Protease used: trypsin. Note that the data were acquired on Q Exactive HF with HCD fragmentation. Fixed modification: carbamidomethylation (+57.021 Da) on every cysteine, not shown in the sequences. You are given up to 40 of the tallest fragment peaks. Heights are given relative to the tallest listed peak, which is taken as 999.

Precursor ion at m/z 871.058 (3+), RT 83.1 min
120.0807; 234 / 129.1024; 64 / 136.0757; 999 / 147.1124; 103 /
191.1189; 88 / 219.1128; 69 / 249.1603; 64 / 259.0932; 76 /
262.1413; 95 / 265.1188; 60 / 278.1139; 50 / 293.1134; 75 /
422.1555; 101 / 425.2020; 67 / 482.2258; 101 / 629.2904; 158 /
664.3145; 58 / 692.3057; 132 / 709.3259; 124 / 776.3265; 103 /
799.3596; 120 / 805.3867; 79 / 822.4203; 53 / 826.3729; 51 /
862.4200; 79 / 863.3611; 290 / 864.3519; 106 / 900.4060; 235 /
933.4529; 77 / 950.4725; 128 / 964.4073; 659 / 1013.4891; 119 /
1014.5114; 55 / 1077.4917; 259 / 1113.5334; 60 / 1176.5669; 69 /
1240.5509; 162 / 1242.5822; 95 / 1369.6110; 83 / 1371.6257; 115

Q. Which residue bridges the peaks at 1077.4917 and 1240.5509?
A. Gap of 163.0592 observed, consistent with residue mass 163.0633 for tyrosine (Y).

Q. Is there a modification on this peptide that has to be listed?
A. Yes, oxidation on M17.

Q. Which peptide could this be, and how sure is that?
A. {"AFYNNVLGAYEEYITSM(ox)FGYDK": "99%"}

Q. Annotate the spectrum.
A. 120.0807 = imm F, 129.1024 = y1-H2O, 136.0757 = imm Y, 147.1124 = y1, 191.1189 = a2, 219.1128 = b2, 259.0932 = EE internal, 262.1413 = y2, 265.1188 = YE-CO internal, 278.1139 = YN internal, 293.1134 = YE internal, 422.1555 = YEE internal, 425.2020 = y3, 482.2258 = y4, 629.2904 = y5, 692.3057 = b6-NH3, 709.3259 = b6, 776.3265 = y6, 799.3596 = y7-CH4SO, 805.3867 = b7-NH3, 822.4203 = b7, 862.4200 = b8-NH3, 863.3611 = y7, 900.4060 = y8-CH4SO, 933.4529 = b9-NH3, 950.4725 = b9, 964.4073 = y8, 1013.4891 = y9-CH4SO, 1077.4917 = y9, 1113.5334 = b10, 1240.5509 = y10, 1242.5822 = b11, 1369.6110 = y11, 1371.6257 = b12

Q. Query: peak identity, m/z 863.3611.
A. m/z 863.3611 is assigned as y7, that is, the last 7 residues (SMFGYDK), charge 1+.